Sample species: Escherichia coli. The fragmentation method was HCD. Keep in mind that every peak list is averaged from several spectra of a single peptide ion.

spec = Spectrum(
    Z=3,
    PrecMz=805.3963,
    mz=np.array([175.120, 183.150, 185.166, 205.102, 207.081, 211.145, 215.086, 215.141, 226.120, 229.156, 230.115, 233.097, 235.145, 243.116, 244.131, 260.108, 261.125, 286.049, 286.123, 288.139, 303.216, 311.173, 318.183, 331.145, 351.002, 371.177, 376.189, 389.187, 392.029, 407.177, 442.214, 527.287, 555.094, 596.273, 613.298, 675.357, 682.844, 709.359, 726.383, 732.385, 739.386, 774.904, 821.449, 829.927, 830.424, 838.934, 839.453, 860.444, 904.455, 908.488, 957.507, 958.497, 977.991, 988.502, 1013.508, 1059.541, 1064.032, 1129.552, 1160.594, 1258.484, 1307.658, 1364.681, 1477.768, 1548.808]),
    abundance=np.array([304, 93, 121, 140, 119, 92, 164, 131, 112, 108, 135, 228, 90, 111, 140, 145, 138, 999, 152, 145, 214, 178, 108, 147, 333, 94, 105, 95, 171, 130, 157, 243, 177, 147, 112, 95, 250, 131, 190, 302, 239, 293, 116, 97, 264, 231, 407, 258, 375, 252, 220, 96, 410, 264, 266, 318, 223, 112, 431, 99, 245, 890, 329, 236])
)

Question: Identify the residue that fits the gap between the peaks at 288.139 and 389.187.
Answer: The gap comes to 101.048. The residue that fits is threonine (T), residue mass 101.048.

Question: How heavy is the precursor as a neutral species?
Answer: 2413.167 Da, i.e. (m/z − 1.00728) × 3.

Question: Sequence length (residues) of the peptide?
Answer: Number of residues: 22.

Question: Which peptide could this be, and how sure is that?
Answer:
  GVMTAFMQALGFTAQQGGWEKR (near certain)

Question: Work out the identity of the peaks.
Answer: y12 1364.68 | y10 1160.59 | y17^2 977.99 | y16^2 904.46 | y13 1477.77 | y9 1059.54 | y1 175.12 | y6 732.39 | y14^2 774.90 | y18^2 1013.51 | y8 988.50 | y15-NH3^2 830.42 | y7 860.44 | y12^2 682.84 | y11 1307.66 | y13^2 739.39 | y14 1548.81 | y15^2 838.93 | int. MT 233.10 | y19^2 1064.03 | y2 303.22 | int. MT-H2O 215.09 | b5-H2O 442.21 | int. MQA 331.15 | b3 288.14 | int. MQ 260.11 | int. GF 205.10 | int. FMQ 407.18 | y20^2 1129.55 | int. LGF 318.18 | y15-H2O^2 829.93 | y5 675.36 | b4 389.19 | b4-H2O 371.18

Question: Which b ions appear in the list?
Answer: b3 and b4.

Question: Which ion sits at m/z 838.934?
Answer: The ion observed at m/z 838.934 is y15^2. It represents the last 15 residues (QALGFTAQQGGWEKR), charge 2+.

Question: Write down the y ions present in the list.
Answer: y1, y2, y5, y6, y7, y8, y9, y10, y11, y12, y13, y14, y15, y16, y17, y18, y19 and y20.